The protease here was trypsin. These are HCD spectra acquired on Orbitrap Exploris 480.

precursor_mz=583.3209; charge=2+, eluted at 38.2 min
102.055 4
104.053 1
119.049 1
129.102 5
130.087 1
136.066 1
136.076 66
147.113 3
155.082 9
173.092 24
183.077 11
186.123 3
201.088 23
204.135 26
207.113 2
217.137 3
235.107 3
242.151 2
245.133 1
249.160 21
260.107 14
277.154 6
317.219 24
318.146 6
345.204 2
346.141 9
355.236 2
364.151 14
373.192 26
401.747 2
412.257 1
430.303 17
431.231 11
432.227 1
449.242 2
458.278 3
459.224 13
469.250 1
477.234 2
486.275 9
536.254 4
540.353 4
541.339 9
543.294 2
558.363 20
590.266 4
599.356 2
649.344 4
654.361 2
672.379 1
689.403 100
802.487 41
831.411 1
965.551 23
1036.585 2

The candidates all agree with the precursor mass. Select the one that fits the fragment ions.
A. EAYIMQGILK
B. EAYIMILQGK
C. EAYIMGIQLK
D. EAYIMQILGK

D, i.e. EAYIMQILGK. b and y ions matched in the spectrum: 12 for A, 12 for B, 11 for C and 14 for D.

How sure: 0.99
Peak assignments: [(102.055, "a1"), (104.053, "M immonium"), (129.102, "y1-H2O"), (130.087, "y1-NH3"), (136.076, "Y immonium"), (147.113, "y1"), (173.092, "a2"), (183.077, "b2-H2O"), (186.123, "y2-H2O"), (201.088, "b2"), (204.135, "y2"), (207.113, "internal AY-CO"), (217.137, "internal IM-CO"), (235.107, "internal AY"), (242.151, "internal QI"), (245.133, "internal IM"), (249.160, "internal YI-CO"), (260.107, "internal MQ"), (277.154, "internal YI"), (317.219, "y3"), (345.204, "y6^2+"), (346.141, "b3-H2O"), (355.236, "internal QIL"), (364.151, "b3"), (373.192, "internal IMQ"), (401.747, "y7^2+"), (412.257, "internal QILG"), (430.303, "y4"), (449.242, "a4"), (459.224, "b4-H2O"), (477.234, "b4"), (486.275, "internal IMQI"), (536.254, "internal YIMQ"), (541.339, "y5-NH3"), (558.363, "y5"), (590.266, "b5-H2O"), (672.379, "y6-NH3"), (689.403, "y6"), (802.487, "y7"), (831.411, "b7-H2O"), (965.551, "y8"), (1036.585, "y9")]